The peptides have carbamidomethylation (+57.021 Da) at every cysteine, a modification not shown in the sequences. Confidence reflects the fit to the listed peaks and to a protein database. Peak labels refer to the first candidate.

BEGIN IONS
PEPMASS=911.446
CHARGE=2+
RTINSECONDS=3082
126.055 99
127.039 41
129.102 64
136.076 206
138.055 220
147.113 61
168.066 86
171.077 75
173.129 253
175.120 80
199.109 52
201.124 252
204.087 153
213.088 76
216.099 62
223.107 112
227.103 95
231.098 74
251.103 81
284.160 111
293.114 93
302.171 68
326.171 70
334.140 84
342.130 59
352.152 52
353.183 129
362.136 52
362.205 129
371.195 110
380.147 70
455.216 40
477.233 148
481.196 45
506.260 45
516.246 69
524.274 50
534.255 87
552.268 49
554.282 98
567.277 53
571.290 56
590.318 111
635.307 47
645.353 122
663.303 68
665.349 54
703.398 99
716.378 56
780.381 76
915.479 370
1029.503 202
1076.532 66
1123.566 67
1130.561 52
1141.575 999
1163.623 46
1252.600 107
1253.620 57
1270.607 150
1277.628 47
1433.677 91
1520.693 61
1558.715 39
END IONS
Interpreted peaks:
  147.113 y1
  362.205 y4
  477.233 y5
  590.318 y6
  703.398 y7
  915.479 y9
  1141.575 y11
  571.290 y11++
  1270.607 y12
  1433.677 y13
  201.124 b2
  302.171 b3
  552.268 b5
  129.102 y1-H2O
  1123.566 y11-H2O
  1252.600 y12-H2O
  284.160 b3-H2O
  371.195 b4-H2O
  534.255 b5-H2O
  663.303 b6-H2O
  173.129 a2
  524.274 a5
  199.109 internal-EP-CO
  213.088 internal-PD
  216.099 internal-GSA
  223.107 internal-SY-CO
  227.103 internal-EP
  251.103 internal-SY
  293.114 internal-YE
  326.171 internal-PDL
  334.140 internal-TSY-H2O
  342.130 internal-EPD
  352.152 internal-TSY
  362.136 internal-SYE-H2O
  380.147 internal-SYE
  455.216 internal-EPDL
  481.196 internal-TSYE
  554.282 internal-PDLLD
  665.349 internal-PEPDLL
  136.076 immonium Y
Matches: {"SLTSYEPEPDLLDGSAK": 0.99}
PTMs: none
Formula: C79H124N18O31
Bonds covered: 11 of 16
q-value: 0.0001
Order not fixed by the main ion series: S1-L2, P7-E8, P9-D10, G14-A16

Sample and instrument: Digestion of the proteins employed trypsin. The method of fragmentation was HCD.